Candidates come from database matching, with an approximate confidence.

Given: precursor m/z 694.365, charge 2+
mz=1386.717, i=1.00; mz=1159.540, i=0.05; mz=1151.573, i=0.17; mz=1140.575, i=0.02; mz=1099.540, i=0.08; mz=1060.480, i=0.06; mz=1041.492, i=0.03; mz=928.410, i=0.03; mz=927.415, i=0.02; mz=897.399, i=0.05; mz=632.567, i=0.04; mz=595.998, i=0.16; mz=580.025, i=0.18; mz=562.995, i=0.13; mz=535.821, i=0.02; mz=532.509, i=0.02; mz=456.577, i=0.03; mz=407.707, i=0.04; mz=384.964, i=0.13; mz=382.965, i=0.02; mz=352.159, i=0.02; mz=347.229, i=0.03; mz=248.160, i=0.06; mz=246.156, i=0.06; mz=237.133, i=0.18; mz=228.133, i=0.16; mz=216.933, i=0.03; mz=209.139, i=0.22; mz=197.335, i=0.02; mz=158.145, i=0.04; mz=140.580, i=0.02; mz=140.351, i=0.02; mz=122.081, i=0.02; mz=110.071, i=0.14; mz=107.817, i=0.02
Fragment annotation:
- 248.160: y(2) +TK
- 347.229: y(3) +V
- 1151.573: y(10)
- 237.133: b(2) +HV
- 352.159: b(3) +D
- 928.410: b(8)
- 1041.492: b(9) +I
- 1140.575: b(10) +V
- 209.139: a(2)
- 110.071: imm(H)
Suggested sequence: HVDYVADQIVTK
Confidence: 90%
Mods: none; Formula: C62H98N16O20; Calculated mass: 1386.7143 Da; Explained intensity: 28%; Bonds covered: 5 of 11; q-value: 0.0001; Neutral mass: 1386.715 Da; Stretches of unproven order: H1-V2, Y4-Q8, T11-K12

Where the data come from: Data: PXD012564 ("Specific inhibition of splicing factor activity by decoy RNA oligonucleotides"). In terms of species, the sample is from Homo sapiens. Experimental condition: strain: HEK293; material: nuclear extract; extract: biotinylated RNA oligonucleotide pull-down. The protein sample was treated with trypsin for digestion. Spectra from Q Exactive. Fragments with a clear isotope pattern were recalculated as singly charged ions.